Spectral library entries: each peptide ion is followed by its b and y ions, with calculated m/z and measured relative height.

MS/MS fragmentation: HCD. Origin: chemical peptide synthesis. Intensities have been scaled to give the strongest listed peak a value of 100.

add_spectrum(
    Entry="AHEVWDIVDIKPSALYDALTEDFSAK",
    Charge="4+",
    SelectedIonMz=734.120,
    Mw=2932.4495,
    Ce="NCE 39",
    peak_mz=[338.146,797.368,209.103,437.214,738.321,305.182,851.405,452.250,696.320,567.277,147.113,910.452,218.150,1065.500,950.473,1178.584,623.294,981.489,1096.516,781.404,837.946,369.664,219.111,630.293,312.150,426.206,1306.679,722.354,399.187],
    y=[100,77,73,53,50,38,37,35,30,30,23,21,18,18,16,15,14,8,7,5,3,3,2,2,2,2,2,2,2],
    assignment=["b3","y7","b2","b4","b6","y3","b7","y4","y6","y5","y1","y8","y2","b9","b8","b10","b5","y9","y10","b14²⁺","b15²⁺","b6²⁺","b4²⁺","y11²⁺","b5²⁺","b7²⁺","b11","y13²⁺","y7²⁺"]
)

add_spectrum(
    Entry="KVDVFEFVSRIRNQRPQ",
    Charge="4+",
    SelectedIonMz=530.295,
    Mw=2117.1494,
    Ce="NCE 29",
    peak_mz=[631.003,664.025,147.076,592.660,467.600,559.638,798.433,492.949,244.129,738.920,228.171,718.377,528.289,442.266,343.198,658.034,589.334,911.517],
    y=[100,92,28,18,13,10,4,4,4,4,3,3,2,2,2,2,2,2],
    assignment=["y15³⁺","y16³⁺","y1","y14³⁺","y11³⁺","y13³⁺","y6","b12³⁺","y2","b12²⁺","b2","b6","y4","b4","b3","b16³⁺","b5","y7"]
)

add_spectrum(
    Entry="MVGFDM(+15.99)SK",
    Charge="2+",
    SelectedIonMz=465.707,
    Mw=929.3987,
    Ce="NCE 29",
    peak_mz=[700.297,799.365,231.116,496.207,381.180,643.276,234.145,288.138,400.186,147.113,322.141],
    y=[100,23,21,9,8,6,4,3,2,1,1],
    assignment=["y6","y7","b2","y4","y3","y5","y2","b3","y7²⁺","y1","y5²⁺"]
)